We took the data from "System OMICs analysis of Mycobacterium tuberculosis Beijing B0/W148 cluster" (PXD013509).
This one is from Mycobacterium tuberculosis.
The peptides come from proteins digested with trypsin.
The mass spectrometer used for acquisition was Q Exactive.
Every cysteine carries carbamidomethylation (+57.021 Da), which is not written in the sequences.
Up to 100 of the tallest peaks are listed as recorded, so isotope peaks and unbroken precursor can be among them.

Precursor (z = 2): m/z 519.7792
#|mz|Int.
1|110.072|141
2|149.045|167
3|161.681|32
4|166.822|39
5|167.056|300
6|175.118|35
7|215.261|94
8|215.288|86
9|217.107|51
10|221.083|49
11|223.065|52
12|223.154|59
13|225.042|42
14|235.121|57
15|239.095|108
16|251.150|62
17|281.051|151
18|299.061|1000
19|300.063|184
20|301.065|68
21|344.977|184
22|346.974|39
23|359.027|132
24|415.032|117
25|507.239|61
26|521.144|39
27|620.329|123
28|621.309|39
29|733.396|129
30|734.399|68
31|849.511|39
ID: APHLLMNSR
Est. probability: 90%
Molecular formula: C44H75N15O12S
Calculated monoisotopic mass: 1037.5440 Da
Mass error: -0.2 ppm
Intensity explained: 15%
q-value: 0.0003
From protein: Probable acetyl-CoA acetyltransferase (fadA4, P9WG69)
Position in protein: 121-129
Residues the ladder does not order: A1-H3, M6-S8
Peak assignments: y1 at 175.118 | y4 at 507.239 | y5 at 620.329 | y6 at 733.396 | H immonium at 110.072 | y6 M+1 at 734.399